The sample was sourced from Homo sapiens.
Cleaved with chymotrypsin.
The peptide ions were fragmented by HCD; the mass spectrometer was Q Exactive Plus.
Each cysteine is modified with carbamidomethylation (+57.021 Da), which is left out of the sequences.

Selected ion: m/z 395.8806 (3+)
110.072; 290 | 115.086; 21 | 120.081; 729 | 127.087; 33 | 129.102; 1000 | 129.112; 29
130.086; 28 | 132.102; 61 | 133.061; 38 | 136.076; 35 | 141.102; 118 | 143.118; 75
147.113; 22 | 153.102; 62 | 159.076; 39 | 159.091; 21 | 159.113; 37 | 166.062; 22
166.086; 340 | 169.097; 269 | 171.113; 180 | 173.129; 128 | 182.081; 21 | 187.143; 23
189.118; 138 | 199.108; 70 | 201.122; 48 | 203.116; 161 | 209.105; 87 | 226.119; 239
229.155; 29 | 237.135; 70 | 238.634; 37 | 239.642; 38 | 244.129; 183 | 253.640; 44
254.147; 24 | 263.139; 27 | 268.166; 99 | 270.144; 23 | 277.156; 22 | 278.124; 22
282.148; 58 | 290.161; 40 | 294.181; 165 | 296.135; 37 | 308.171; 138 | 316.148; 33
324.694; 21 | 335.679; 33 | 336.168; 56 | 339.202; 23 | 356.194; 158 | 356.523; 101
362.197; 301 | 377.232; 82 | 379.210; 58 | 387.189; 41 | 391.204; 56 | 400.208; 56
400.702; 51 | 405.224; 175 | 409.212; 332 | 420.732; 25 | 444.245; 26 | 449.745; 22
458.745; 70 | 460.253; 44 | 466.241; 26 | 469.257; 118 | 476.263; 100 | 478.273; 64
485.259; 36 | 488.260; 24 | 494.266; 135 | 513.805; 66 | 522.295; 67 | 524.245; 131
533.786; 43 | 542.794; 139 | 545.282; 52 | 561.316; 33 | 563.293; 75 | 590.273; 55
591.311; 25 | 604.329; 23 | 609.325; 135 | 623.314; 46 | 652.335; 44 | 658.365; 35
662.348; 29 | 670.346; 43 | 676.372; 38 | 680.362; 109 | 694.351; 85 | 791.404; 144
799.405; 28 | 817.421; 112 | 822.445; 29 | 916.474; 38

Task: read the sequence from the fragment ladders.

Charge 3+ and m/z 395.8806 put the neutral mass of the precursor at 1184.620 Da.

Reading from the C-terminal end, the y series starts at water plus a proton (19.018):
y1 166.086: +147.068 = F
y2 294.181: +128.095 = K
y3 409.212: +115.031 = D
y4 522.295: +113.083 = L/I
y5 609.325: +87.030 = S
y6 680.362: +71.037 = A
y7 817.421: +137.059 = H
What is left from the last y ion to MH+: 368.21 = a gap, left open

b fragments, read from the N-terminus, starting with one proton (1.007):
b2 199.108: +198.101 = perhaps P + T (order unknown)
b3 270.144: +71.036 = A

From b 270.144, y 817.421 and the neutral mass: 99.07 = V

These singly charged ions give only part of the sequence: <gap 198.101>AVHASLDKF. L is written for L/I.

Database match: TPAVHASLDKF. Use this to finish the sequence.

198.101 Da is TP, whose residues add up to 198.100.
Calculated mass 1184.619 Da; observed 1184.620 Da.

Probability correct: 0.99
Marked peaks: y1 (166.09), y2 (294.18), y3 (409.21), y4 (522.30), y5 (609.33), y6 (680.36), y7 (817.42), y8^2 (458.75), y9^2 (494.27), y10^2 (542.79), y10^3 (362.20), b2 (199.11), b3 (270.14), b5^2 (253.64), y2-NH3 (277.16), y5-H2O (591.31), y6-H2O (662.35), y7-H2O (799.41), y7-H2O^2 (400.21), y7-NH3^2 (400.70), y8-H2O^2 (449.75), y9-H2O^2 (485.26), y10-H2O^2 (533.79), b5-H2O (488.26), a2 (171.11), PAV internal (268.17), HAS-H2O internal (278.12), HAS internal (296.14), AVH internal (308.17), SLD internal (316.15), AVHA internal (379.21), ASLD internal (387.19), PAVH internal (405.22), SLDK internal (444.25), PAVHA internal (476.26), PAVHAS internal (563.29), immonium H (110.07), immonium F (120.08)